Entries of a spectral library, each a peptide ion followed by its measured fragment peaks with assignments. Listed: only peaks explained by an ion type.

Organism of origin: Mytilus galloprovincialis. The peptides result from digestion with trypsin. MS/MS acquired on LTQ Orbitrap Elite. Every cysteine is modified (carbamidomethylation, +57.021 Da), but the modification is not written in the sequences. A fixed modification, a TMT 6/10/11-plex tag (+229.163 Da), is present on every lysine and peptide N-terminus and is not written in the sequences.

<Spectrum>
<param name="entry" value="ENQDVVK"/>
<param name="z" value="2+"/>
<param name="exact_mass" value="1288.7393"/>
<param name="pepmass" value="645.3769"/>
<mz_values>230.170 331.218 359.213 376.276 473.255 475.345 573.318 574.412 601.312 689.438 716.342 815.408 817.497 914.479 931.536</mz_values>
<intensity_values>76.0 16.9 23.5 35.4 16.9 22.0 9.6 29.5 6.9 9.5 100.0 32.7 8.7 26.9 16.0</intensity_values>
<annotation>"intact tag" "a(1)" "b(1)" "y(1)" "b(2)" "y(2)" "a(3)" "y(3)" "b(3)" "y(4)" "b(4)" "b(5)" "y(5)" "b(6)" "y(6)"</annotation>
</Spectrum>
Match confidence: 99%

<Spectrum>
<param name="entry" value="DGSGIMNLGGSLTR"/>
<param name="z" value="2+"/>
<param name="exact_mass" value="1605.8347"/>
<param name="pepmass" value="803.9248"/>
<mz_values>104.052 175.119 230.170 345.198 461.257 489.251 546.271 590.323 631.362 659.355 703.406 762.397 790.397 800.425 904.438 931.455 948.490 1118.589 1131.573 1200.578 1205.628 1218.599 1262.653</mz_values>
<intensity_values>11.6 25.9 34.5 19.6 10.1 6.8 18.4 9.8 20.8 37.4 8.7 8.2 30.9 9.4 51.8 7.2 21.6 16.8 8.5 9.5 10.5 9.4 100.0</intensity_values>
<annotation>"immonium M" "y(1)" "intact tag" "b(1)" "a(3)" "b(3)" "b(4)" "y(6)" "a(5)" "b(5)" "y(7)" "a(6)" "b(6)" "y(8)-NH3" "b(7)" "y(9)-NH3" "y(9)" "y(11)" "b(10)" "b(11)-H2O" "y(12)" "b(11)" "y(13)"</annotation>
</Spectrum>
Match confidence: 99%

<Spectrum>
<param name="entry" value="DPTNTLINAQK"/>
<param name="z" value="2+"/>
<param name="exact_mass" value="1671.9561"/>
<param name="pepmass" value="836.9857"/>
<mz_values>230.170 317.144 345.197 376.276 414.199 504.334 527.283 575.372 640.363 689.414 730.392 758.388 802.496 843.478 853.458 871.469 915.576 984.551 1169.635 1231.714 1328.768</mz_values>
<intensity_values>85.3 8.9 100.0 17.5 11.6 14.2 13.0 24.5 11.9 72.3 19.3 46.4 36.5 16.5 11.5 52.3 16.6 18.6 16.2 13.3 69.7</intensity_values>
<annotation>"intact tag" "int(TNT)" "b(1)" "y(1)" "int(PTNT)" "y(2)" "int(PTNTL)" "y(3)" "int(PTNTLI)" "y(4)" "a(5)" "b(5)" "y(5)" "a(6)" "b(6)-H2O" "b(6)" "y(6)" "b(7)" "b(9)" "y(9)" "y(10)"</annotation>
</Spectrum>
Match confidence: 99%

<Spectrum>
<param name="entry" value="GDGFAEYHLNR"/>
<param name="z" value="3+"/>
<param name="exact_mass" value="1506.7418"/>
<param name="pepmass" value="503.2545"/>
<mz_values>102.055 110.071 112.087 120.081 136.076 158.093 175.119 223.156 228.134 230.170 251.150 272.136 289.162 301.129 385.220 402.219 402.246 412.162 430.173 431.245 459.240 522.278 539.306 578.314 606.308 649.350 677.345 702.370 778.396 806.389 831.408 902.445</mz_values>
<intensity_values>27.6 100.0 4.8 80.6 57.7 6.1 35.3 12.7 5.2 28.1 14.4 14.0 18.7 20.7 5.2 24.3 52.3 7.0 8.0 10.3 88.6 12.6 52.5 68.7 97.4 21.3 61.3 34.6 21.3 51.2 20.7 10.6</intensity_values>
<annotation>"immonium E" "immonium H" "immonium R-NH3" "immonium F" "immonium Y" "y(1)-NH3" "y(1)" "int(HL-CO)" "int(LN)" "intact tag" "int(HL)" "y(2)-NH3" "y(2)" "int(YH)" "y(3)-NH3" "b(2)" "y(3)" "int(EYH-H2O)" "int(EYH)" "a(3)" "b(3)" "y(4)-NH3" "y(4)" "a(4)" "b(4)" "a(5)" "b(5)" "y(5)" "a(6)" "b(6)" "y(6)" "y(7)"</annotation>
</Spectrum>
Match confidence: 99%